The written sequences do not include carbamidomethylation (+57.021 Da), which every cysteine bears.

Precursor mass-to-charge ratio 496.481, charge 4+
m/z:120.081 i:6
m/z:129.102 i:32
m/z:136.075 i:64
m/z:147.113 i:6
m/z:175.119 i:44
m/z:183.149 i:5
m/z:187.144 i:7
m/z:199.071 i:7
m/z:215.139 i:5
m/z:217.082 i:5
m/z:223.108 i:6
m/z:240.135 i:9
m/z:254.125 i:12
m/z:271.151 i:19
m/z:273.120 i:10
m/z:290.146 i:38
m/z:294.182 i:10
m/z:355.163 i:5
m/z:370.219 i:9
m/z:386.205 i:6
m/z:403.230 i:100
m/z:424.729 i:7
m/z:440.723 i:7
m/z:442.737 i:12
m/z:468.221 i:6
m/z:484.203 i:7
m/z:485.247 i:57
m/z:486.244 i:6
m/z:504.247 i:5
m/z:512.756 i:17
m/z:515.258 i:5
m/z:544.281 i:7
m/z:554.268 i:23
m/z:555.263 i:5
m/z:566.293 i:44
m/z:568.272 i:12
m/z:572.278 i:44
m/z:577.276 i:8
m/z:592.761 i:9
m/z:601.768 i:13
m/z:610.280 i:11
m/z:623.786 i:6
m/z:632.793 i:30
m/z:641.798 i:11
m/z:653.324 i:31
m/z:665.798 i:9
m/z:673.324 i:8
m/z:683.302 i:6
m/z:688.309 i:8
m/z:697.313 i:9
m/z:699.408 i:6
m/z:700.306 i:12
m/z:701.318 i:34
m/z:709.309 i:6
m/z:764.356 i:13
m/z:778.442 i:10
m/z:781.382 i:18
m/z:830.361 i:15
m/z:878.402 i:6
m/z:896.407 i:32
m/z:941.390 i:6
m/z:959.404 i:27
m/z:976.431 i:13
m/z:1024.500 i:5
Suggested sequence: NRVDSEEEKDQSYIDR - 0.99
Elemental formula: C80H127N25O34 | Bond coverage: 14 of 15 | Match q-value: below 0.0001 | From protein: Acetyl-coenzyme A carboxylase carboxyl transferase subunit beta, chloroplastic (accD, P18823) | Taxon: Pisum sativum | Neutral mass: 1981.895 Da | Stretches of unproven order: N1-R2
Peak annotations: 136.075 [immonium Y], 175.119 [y1], 199.071 [int SE-H2O], 217.082 [int SE], 254.125 [b2-NH3], 271.151 [b2], 273.120 [y2-NH3], 290.146 [y2], 370.219 [b3], 386.205 [y3-NH3], 403.230 [y3], 468.221 [b4-NH3], 485.247 [b4], 504.247 [y8-NH3^2], 512.756 [y8^2], 544.281 [a5], 554.268 [b5-H2O], 566.293 [y4], 568.272 [y9-H2O^2], 572.278 [b5], 577.276 [y9^2], 592.761 [b10-H2O^2], 601.768 [b10^2], 632.793 [y10-H2O^2], 641.798 [y10^2], 653.324 [y5], 665.798 [b11^2], 673.324 [a6], 683.302 [b6-H2O], 697.313 [y11-H2O^2], 700.306 [b12-H2O^2], 701.318 [b6], 709.309 [b12^2], 764.356 [y6-NH3], 781.382 [y6], 830.361 [b7], 878.402 [y7-H2O], 896.407 [y7], 941.390 [b8-H2O], 959.404 [b8], 1024.500 [y8]

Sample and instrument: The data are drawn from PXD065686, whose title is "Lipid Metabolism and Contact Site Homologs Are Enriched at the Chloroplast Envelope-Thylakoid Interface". Organism(s): Lathyrus oleraceus. Conditions of this sample: material: chloroplast membrane fraction; extract: sucrose gradient membrane fraction, in-gel tryptic digest. Digestion protease: trypsin. Note that the instrument was Orbitrap Eclipse.